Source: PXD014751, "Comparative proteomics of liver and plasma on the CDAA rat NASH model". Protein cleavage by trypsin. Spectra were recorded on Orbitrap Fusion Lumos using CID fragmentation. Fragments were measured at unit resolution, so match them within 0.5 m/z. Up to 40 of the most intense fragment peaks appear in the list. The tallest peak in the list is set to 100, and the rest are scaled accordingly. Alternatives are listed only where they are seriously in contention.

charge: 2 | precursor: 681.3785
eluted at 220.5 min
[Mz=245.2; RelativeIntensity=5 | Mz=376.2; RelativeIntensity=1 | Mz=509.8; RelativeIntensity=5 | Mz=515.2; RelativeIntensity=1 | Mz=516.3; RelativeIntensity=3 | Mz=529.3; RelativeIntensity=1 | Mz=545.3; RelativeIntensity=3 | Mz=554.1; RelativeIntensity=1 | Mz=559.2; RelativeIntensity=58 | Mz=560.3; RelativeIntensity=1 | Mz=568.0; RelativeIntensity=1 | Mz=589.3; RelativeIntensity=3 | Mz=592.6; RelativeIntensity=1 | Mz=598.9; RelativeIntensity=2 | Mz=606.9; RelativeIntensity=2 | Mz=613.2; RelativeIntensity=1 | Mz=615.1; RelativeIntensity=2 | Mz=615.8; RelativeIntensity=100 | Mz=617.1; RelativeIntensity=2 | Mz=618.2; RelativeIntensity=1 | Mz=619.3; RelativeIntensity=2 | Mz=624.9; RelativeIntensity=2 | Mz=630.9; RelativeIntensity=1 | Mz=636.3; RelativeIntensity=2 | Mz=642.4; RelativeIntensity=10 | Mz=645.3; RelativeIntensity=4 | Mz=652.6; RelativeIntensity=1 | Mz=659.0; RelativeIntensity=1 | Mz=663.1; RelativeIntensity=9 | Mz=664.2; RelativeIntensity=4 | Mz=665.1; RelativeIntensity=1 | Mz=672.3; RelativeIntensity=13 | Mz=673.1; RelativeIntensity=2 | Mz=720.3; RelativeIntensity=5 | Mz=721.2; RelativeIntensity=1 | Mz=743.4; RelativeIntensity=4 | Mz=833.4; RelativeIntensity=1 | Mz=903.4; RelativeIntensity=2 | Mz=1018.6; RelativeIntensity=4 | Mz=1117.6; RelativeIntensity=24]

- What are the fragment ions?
  245.2 is y2, 720.3 is y6, 642.4 is b4, 743.4 is b5, 903.4 is b6, 1018.6 is b7, 1117.6 is b8, 672.3 is p-H2O²⁺, 721.2 is y6 iso1

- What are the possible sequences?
  [TMT6plex]-AEVITC[Carbamidomethyl]DVLL [99%]

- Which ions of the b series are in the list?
  b4, b5, b6, b7 and b8.

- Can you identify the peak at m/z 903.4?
  Ion b6 is the peak at m/z 903.4: the first 6 residues (AEVITC), charge 1+.